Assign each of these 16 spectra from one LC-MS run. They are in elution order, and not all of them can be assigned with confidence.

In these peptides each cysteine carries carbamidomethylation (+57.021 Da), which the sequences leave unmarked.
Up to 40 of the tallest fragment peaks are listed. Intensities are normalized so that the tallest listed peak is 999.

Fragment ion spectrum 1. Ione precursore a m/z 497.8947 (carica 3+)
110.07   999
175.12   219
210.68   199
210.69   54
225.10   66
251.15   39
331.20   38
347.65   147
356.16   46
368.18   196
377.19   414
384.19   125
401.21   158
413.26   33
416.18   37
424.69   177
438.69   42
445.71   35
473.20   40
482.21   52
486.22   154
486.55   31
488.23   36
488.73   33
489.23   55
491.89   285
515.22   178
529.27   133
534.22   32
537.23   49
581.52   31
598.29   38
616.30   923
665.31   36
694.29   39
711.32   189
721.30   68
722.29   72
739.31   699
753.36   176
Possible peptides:
* QDRDSHHSQPER (firm)
Calculated monoisotopic mass: 1490.6611 Da
Intensity explained: 82%
Organism: Homo sapiens
Order taken from the database: Q1-D4, P10-E11
Ions assigned: 110.07 = Imm-H, 175.12 = y1, 225.10 = int. SH, 368.18 = y6-H2O(2+), 377.19 = y6(2+), 384.19 = y3-NH3, 401.21 = y3, 438.69 = b7(2+), 445.71 = y7(2+), 473.20 = b8-H2O(2+), 482.21 = b8(2+), 489.23 = y8(2+), 491.89 = p-H2O(3+), 515.22 = b4, 529.27 = y4, 537.23 = b9-H2O(2+), 598.29 = y5-H2O, 616.30 = y5, 711.32 = a6, 721.30 = b6-H2O, 722.29 = b6-NH3, 739.31 = b6, 753.36 = y6

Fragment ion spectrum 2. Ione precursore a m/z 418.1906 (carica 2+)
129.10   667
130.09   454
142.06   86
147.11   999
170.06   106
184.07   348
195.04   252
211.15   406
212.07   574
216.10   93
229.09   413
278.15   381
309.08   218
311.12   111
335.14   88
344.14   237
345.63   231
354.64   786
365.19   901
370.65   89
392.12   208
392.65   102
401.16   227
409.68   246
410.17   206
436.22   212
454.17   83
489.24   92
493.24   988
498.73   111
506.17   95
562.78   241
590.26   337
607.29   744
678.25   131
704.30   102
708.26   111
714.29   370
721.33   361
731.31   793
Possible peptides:
* NNNGASMK (firm)
Calculated monoisotopic mass: 834.3654 Da
Intensity explained: 57%
Organism: Homo sapiens
Order taken from the database: none
Ions assigned: 129.10 = y1-H2O, 130.09 = y1-NH3, 147.11 = y1, 212.07 = b2-NH3, 216.10 = int. GAS, 229.09 = b2, 278.15 = y2, 365.19 = y3, 409.68 = p-NH3(2+), 436.22 = y4, 454.17 = b5-NH3, 493.24 = y5, 590.26 = y6-NH3, 607.29 = y6, 704.30 = y7-NH3, 721.33 = y7

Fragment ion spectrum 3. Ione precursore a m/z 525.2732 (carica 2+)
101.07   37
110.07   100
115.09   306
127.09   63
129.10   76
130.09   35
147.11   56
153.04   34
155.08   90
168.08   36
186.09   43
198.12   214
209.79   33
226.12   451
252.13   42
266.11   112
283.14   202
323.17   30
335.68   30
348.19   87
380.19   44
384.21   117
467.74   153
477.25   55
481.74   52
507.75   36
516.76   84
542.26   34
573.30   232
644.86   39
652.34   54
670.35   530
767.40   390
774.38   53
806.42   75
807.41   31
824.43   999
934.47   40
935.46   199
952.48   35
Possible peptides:
* PQGPPPQGGSK (firm)
Calculated monoisotopic mass: 1048.5302 Da
Intensity explained: 86%
Organism: Homo sapiens
Order taken from the database: P6-Q7, G8-S10
Ions assigned: 101.07 = Imm-Q, 127.09 = int. GP-CO, 129.10 = y1-H2O, 130.09 = y1-NH3, 147.11 = y1, 155.08 = int. GP, 186.09 = int. QG, 198.12 = a2, 226.12 = b2, 252.13 = int. GPP, 266.11 = b3-NH3, 283.14 = b3, 323.17 = int. PPQ, 335.68 = y7(2+), 348.19 = y4, 380.19 = b4, 384.21 = y8(2+), 467.74 = y10-H2O(2+), 477.25 = b5, 516.76 = p-NH3(2+), 573.30 = y6, 652.34 = y7-H2O, 670.35 = y7, 767.40 = y8, 806.42 = y9-H2O, 824.43 = y9, 934.47 = y10-H2O, 935.46 = y10-NH3, 952.48 = y10

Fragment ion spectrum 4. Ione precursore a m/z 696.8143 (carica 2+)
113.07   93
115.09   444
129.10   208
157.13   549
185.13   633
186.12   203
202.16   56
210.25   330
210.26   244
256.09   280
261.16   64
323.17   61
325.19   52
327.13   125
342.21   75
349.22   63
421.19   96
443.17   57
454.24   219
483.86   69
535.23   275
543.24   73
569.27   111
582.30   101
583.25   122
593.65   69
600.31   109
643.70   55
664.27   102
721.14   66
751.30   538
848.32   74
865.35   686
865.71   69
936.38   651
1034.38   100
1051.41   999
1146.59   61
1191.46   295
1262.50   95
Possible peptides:
* LAR(cit)DANSENCNK (firm)
Calculated monoisotopic mass: 1391.6099 Da
Intensity explained: 64%
Organism: Homo sapiens
Order taken from the database: L1-A2, N11-K12
Ions assigned: 129.10 = y1-H2O, 157.13 = a2, 185.13 = b2, 261.16 = y2, 325.19 = b3-NH3, 342.21 = b3, 421.19 = y3, 535.23 = y4, 664.27 = y5, 751.30 = y6, 848.32 = y7-NH3, 865.35 = y7, 936.38 = y8, 1034.38 = y9-NH3, 1051.41 = y9, 1191.46 = y10-NH3, 1262.50 = y11-NH3

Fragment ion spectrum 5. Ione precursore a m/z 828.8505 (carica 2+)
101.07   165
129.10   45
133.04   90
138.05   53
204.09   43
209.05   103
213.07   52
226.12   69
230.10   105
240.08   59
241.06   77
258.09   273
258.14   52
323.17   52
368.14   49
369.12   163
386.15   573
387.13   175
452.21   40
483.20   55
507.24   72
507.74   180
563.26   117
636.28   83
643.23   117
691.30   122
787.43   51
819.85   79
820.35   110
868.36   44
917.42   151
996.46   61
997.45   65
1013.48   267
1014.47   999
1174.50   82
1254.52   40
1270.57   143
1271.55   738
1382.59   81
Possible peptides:
* CPQPCPPQQ(deam)CQQK (tentative)
* CPQPCPPQ(deam)QCQQK (tentative)
Ions assigned (best match): 101.07 = Imm-Q, 129.10 = y1-H2O, 133.04 = a1, 226.12 = int. PQ, 230.10 = a2, 240.08 = b2-H2O, 258.09 = b2, 258.14 = y2-NH3, 323.17 = int. PQP, 368.14 = b3-H2O, 369.12 = b3-NH3, 386.15 = b3, 452.21 = int. PPQQ(deam), 483.20 = b4, 507.74 = y8(2+), 563.26 = y4, 636.28 = y10(2+), 643.23 = b5, 819.85 = p-H2O(2+), 820.35 = p-H2O(2+) 13C, 917.42 = y7, 1014.47 = y8, 1174.50 = y9, 1254.52 = y10-NH3, 1271.55 = y10, 1382.59 = y11-NH3

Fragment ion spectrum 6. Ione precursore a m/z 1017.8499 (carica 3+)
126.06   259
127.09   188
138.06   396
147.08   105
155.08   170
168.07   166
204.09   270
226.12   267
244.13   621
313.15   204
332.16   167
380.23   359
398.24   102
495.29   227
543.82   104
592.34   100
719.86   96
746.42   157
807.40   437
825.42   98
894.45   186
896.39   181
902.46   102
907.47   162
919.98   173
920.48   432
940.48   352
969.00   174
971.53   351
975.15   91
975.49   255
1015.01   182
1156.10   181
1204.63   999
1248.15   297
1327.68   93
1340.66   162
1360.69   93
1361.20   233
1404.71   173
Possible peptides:
* SRSPQSPPGKPQGPPPQGGNQPQGPPPPPGK via the M+1 peak (tentative)
* SRSPQ(deam)SPPGKPQGPPPQGGNQPQGPPPPPGK (speculative)
* SR(cit)SPQSPPGKPQGPPPQGGNQPQGPPPPPGK (speculative)
Organism: Homo sapiens
Ions assigned (best match): 313.15 = int. SPQ, 380.23 = y4-H2O, 398.24 = y4, 495.29 = y5, 592.34 = y6, 719.86 = y15-NH3(2+), 746.42 = y8, 825.42 = y17(2+), 894.45 = b9, 902.46 = y19(2+), 907.47 = y28(3+), 971.53 = y10, 1015.01 = y21(2+), 1156.10 = y24(2+), 1204.63 = y25(2+), 1248.15 = y26(2+), 1327.68 = y14, 1360.69 = y28(2+), 1361.20 = y28(2+) 13C

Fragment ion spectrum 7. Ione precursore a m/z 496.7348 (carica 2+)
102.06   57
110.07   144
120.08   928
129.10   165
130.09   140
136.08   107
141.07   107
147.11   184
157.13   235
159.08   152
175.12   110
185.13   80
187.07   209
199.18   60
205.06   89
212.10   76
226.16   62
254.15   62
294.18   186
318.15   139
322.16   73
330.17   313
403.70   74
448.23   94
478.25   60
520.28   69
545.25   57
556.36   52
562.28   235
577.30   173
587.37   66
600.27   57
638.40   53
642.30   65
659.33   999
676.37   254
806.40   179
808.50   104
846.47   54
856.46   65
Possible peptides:
* GQ(deam)FPNLCR (firm)
Calculated monoisotopic mass: 991.4546 Da
Intensity explained: 55%
Organism: Homo sapiens
Order taken from the database: G1-Q2, L6-C7
Ions assigned: 120.08 = Imm-F, 159.08 = a2, 175.12 = y1, 187.07 = b2, 212.10 = int. PN, 330.17 = y5(2+), 403.70 = y6(2+), 448.23 = y3, 545.25 = y4-NH3, 562.28 = y4, 642.30 = y5-NH3, 659.33 = y5, 806.40 = y6

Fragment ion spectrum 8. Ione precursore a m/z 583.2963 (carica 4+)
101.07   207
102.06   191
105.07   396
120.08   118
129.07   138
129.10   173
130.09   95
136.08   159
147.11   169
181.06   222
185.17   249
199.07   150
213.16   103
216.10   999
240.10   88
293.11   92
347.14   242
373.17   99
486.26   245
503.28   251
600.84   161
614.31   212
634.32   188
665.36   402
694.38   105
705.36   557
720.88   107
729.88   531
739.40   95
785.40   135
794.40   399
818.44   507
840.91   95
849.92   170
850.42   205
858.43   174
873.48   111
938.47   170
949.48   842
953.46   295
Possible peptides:
* KDELQQEEEQLLREEREK via the M+1 peak (good)
Calculated monoisotopic mass: 2328.1557 Da
Intensity explained: 37%
Organism: Homo sapiens
Order taken from the database: K1-E3, Q10-E17
Ions assigned: 101.07 = Imm-Q, 102.06 = Imm-E, 129.10 = y1-H2O, 130.09 = y1-NH3, 147.11 = y1, 373.17 = b3, 486.26 = b4, 600.84 = y9(2+), 614.31 = b5, 665.36 = y10(2+), 720.88 = y11-H2O(2+), 729.88 = y11(2+), 785.40 = y12-H2O(2+), 794.40 = y12(2+), 849.92 = y13-NH3(2+), 850.42 = y13-NH3(2+) 13C, 858.43 = y13(2+)

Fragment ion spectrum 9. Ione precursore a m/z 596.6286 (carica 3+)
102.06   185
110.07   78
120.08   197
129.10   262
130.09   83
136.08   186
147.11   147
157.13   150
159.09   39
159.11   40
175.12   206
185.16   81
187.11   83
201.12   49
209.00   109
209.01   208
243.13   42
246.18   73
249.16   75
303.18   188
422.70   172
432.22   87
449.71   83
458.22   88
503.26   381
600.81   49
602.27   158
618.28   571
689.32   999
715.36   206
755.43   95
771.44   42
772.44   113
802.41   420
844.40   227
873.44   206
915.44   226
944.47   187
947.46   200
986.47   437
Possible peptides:
* KQCANLQ(deam)AAIADAEQR (firm)
Calculated monoisotopic mass: 1786.8632 Da
Intensity explained: 71%
Order taken from the database: K1-N5
Ions assigned: 102.06 = Imm-E, 120.08 = b2-H2O(2+), 175.12 = y1, 243.13 = int. LQ(deam), 303.18 = y2, 422.70 = b7(2+), 432.22 = y3, 449.71 = b8-NH3(2+), 458.22 = b8(2+), 503.26 = y4, 602.27 = b5, 618.28 = y5, 689.32 = y6, 715.36 = b6, 802.41 = y7, 844.40 = b7, 873.44 = y8, 915.44 = b8, 944.47 = y9, 986.47 = b9

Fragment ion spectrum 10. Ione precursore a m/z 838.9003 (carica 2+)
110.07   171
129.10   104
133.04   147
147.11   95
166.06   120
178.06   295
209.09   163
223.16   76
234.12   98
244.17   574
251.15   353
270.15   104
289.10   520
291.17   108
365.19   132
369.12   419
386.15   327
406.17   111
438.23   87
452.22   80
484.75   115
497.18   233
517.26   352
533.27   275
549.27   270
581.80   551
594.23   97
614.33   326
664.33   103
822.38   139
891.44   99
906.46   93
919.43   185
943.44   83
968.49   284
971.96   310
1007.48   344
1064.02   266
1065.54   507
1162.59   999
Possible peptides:
* QPCQPPPQEPCIPK via the M+1 peak (good)
Calculated monoisotopic mass: 1674.7858 Da
Intensity explained: 63%
Order taken from the database: Q1-C3, P7-E9, P10-I12
Ions assigned: 129.10 = y1-H2O, 133.04 = Imm-C(cam), 147.11 = y1, 209.09 = b2-NH3, 244.17 = y2, 289.10 = int. CQ, 369.12 = b3-NH3, 386.15 = b3, 452.22 = int. PPQE, 484.75 = y8(2+), 497.18 = b4-NH3, 533.27 = y9(2+), 549.27 = int. PPPQE, 581.80 = y10(2+), 594.23 = b5-NH3, 614.33 = y5, 968.49 = y8, 1065.54 = y9, 1162.59 = y10

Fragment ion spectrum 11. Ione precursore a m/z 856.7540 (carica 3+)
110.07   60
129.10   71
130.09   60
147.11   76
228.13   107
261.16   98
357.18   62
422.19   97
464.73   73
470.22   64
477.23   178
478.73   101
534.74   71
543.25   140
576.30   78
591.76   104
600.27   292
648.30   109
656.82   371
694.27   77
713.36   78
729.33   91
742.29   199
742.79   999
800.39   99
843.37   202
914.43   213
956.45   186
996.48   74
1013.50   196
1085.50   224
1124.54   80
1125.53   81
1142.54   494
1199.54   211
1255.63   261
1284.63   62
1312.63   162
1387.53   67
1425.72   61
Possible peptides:
* NTNRDQNLENLIEVNSHVSENK via the M+1 peak (good)
Calculated monoisotopic mass: 2566.2372 Da
Intensity explained: 78%
Organism: Homo sapiens
Order taken from the database: N1-Q6, S19-E20
Ions assigned: 110.07 = Imm-H, 129.10 = y1-H2O, 130.09 = y1-NH3, 147.11 = y1, 228.13 = int. NL, 261.16 = y2, 357.18 = int. NLE, 422.19 = b7(2+), 470.22 = b8-NH3(2+), 477.23 = y4, 478.73 = b8(2+), 534.74 = b9-NH3(2+), 543.25 = b9(2+), 576.30 = y5, 591.76 = b10-NH3(2+), 600.27 = b10(2+), 648.30 = b11-NH3(2+), 656.82 = b11(2+), 713.36 = y6, 729.33 = b6, 800.39 = y7, 843.37 = b7, 914.43 = y8, 956.45 = b8, 996.48 = b17(2+), 1013.50 = y9, 1085.50 = b9, 1124.54 = y10-H2O, 1125.53 = y10-NH3, 1142.54 = y10, 1199.54 = b10, 1255.63 = y11, 1284.63 = a11, 1312.63 = b11, 1425.72 = b12

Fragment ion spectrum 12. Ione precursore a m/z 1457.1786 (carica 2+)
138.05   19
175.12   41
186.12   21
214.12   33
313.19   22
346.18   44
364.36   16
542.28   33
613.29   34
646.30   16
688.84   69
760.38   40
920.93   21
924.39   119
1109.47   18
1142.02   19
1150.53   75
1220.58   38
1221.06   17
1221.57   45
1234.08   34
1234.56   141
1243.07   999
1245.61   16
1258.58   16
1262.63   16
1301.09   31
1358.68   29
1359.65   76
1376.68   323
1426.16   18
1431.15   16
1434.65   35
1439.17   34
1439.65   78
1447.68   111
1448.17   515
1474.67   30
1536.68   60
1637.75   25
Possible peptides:
* NVVDGQPFTNWYDNGSNQVAFGRGNR via the M+1 peak (good)
Calculated monoisotopic mass: 2911.3386 Da
Intensity explained: 85%
Order taken from the database: N1-V2, G5-Q6, P7-N10, Y12-D13, G15-R23, G24-N25
Ions assigned: 175.12 = y1, 186.12 = a2, 214.12 = b2, 313.19 = b3, 346.18 = y3, 542.28 = y5-NH3, 613.29 = b6, 646.30 = int. PFTNW, 688.84 = y13(2+), 760.38 = y7-NH3, 920.93 = y16(2+), 1142.02 = y20-NH3(2+), 1150.53 = y20(2+), 1234.08 = y22-H2O(2+), 1234.56 = y22-NH3(2+), 1243.07 = y22(2+), 1245.61 = y12-NH3, 1258.58 = b11, 1262.63 = y12, 1358.68 = y13-H2O, 1359.65 = y13-NH3, 1376.68 = y13, 1447.68 = p-H2O(2+), 1448.17 = p-NH3(2+), 1474.67 = y14-NH3, 1536.68 = b13, 1637.75 = y15-NH3

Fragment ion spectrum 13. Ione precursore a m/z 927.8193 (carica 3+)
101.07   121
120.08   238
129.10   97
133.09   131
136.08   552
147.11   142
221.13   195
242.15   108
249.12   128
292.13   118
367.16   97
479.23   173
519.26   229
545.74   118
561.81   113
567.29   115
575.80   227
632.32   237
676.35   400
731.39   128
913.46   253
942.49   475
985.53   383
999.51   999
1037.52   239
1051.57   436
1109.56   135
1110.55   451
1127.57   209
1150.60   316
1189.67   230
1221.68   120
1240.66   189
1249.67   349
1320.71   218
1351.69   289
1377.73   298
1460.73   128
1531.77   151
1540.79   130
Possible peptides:
* TFYLRNNQLVAGYLQGPNVNLEEK via the M+1 peak (good)
Calculated monoisotopic mass: 2779.4293 Da
Intensity explained: 73%
Organism: Homo sapiens
Order taken from the database: T1-F2, Y3-Q8, P17-N18, N20-E23
Ions assigned: 101.07 = Imm-Q, 120.08 = Imm-F, 129.10 = y1-H2O, 136.08 = Imm-Y, 147.11 = y1, 221.13 = a2, 242.15 = int. QL, 249.12 = b2, 292.13 = int. AGY, 519.26 = b8(2+), 567.29 = b9-NH3(2+), 575.80 = b9(2+), 632.32 = y5, 731.39 = y6, 942.49 = y8, 999.51 = y9, 1037.52 = b8, 1109.56 = y10-H2O, 1110.55 = y10-NH3, 1127.57 = y10, 1150.60 = b9, 1221.68 = a10, 1240.66 = y11, 1249.67 = b10, 1320.71 = b11, 1377.73 = b12, 1460.73 = y13, 1531.77 = y14, 1540.79 = b13

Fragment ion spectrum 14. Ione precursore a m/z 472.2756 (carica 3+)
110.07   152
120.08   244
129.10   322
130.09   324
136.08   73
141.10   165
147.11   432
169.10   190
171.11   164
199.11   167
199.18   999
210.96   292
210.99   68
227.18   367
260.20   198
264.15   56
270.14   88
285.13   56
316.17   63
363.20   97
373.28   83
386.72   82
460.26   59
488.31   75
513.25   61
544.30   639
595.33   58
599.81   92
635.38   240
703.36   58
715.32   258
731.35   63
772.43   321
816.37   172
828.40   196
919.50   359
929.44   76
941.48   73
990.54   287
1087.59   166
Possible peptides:
* LLTPAFHFDILK (good)
Calculated monoisotopic mass: 1413.8020 Da
Intensity explained: 84%
Order taken from the database: none
Ions assigned: 110.07 = Imm-H, 120.08 = Imm-F, 129.10 = y1-H2O, 130.09 = y1-NH3, 141.10 = int. PA-CO, 147.11 = y1, 169.10 = int. PA, 171.11 = int. TP-CO, 199.11 = int. TP, 199.18 = a2, 227.18 = b2, 260.20 = y2, 270.14 = int. TPA, 285.13 = int. FH, 316.17 = int. PAF, 363.20 = y9(3+), 373.28 = y3, 386.72 = y6(2+), 460.26 = y7(2+), 488.31 = y4, 513.25 = int. HFDI, 544.30 = y9(2+), 635.38 = y5, 715.32 = int. PAFHFD, 772.43 = y6, 919.50 = y7, 990.54 = y8, 1087.59 = y9

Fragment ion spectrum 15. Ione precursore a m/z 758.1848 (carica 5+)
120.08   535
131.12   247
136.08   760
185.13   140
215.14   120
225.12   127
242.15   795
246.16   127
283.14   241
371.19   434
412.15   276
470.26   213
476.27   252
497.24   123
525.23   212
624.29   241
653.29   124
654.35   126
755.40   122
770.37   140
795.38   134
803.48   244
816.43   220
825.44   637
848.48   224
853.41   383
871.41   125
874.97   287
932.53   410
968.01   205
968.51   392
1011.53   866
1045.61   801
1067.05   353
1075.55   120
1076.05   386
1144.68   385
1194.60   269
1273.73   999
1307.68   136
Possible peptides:
* EGDQIVGATIYFDNLQSGEVTQLLNTMGHHTVGLK via the M+1 peak (good)
Calculated monoisotopic mass: 3784.8730 Da
Intensity explained: 60%
Organism: Homo sapiens
Order taken from the database: E1-A8, I10-L15, G18-E19, T21-L23, N25-M27, G28-K35
Ions assigned: 120.08 = Imm-F, 136.08 = Imm-Y, 215.14 = int. TI, 242.15 = int. QI, 412.15 = b4-H2O, 525.23 = b5-H2O, 624.29 = b6-H2O, 654.35 = y12(2+), 770.37 = b8, 816.43 = y15-H2O(2+), 825.44 = y15(2+), 848.48 = y8, 853.41 = b9-H2O, 871.41 = b9, 874.97 = y16(2+), 968.01 = y18(2+), 968.51 = y18(2+) 13C, 1011.53 = y19(2+), 1067.05 = y20-NH3(2+), 1075.55 = y20(2+), 1076.05 = y20(2+) 13C, 1194.60 = y11, 1307.68 = y12

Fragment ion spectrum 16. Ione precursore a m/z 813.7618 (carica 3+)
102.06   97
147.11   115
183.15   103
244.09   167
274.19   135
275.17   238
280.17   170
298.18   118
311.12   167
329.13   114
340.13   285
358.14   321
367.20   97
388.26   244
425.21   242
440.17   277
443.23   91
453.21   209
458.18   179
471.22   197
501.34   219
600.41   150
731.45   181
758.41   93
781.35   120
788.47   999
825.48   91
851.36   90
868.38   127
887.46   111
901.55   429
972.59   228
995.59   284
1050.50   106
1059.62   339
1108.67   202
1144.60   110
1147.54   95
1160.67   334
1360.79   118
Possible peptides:
* ENNIFYSPISITSALGMVLLGAK via the M+1 peak (good)
Calculated monoisotopic mass: 2437.2927 Da
Intensity explained: 71%
Order taken from the database: E1-N2, F5-Y6, P8-I9, S10-I11, G21-A22
Ions assigned: 102.06 = a1, 147.11 = y1, 244.09 = b2, 275.17 = y3, 280.17 = int. SPI-H2O, 298.18 = int. SPI, 340.13 = b3-H2O, 358.14 = b3, 388.26 = y4, 443.23 = a4, 453.21 = b4-H2O, 471.22 = b4, 501.34 = y5, 600.41 = y6, 731.45 = y7, 781.35 = b6, 788.47 = y8, 851.36 = b7-NH3, 868.38 = b7, 901.55 = y9, 972.59 = y10, 1059.62 = y11, 1147.54 = b10-H2O, 1160.67 = y12, 1360.79 = y14

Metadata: Origin (species): Homo sapiens. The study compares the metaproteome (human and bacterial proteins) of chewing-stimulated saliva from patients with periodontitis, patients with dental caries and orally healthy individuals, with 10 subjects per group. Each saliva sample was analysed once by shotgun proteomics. Experimental condition: material: stimulated saliva; extract: LysC and trypsin digest; method: nano-LC C18 reversed phase, Q Exactive HF, top12 DDA HCD. The digesting enzyme was trypsin. The peptide ions were fragmented by HCD.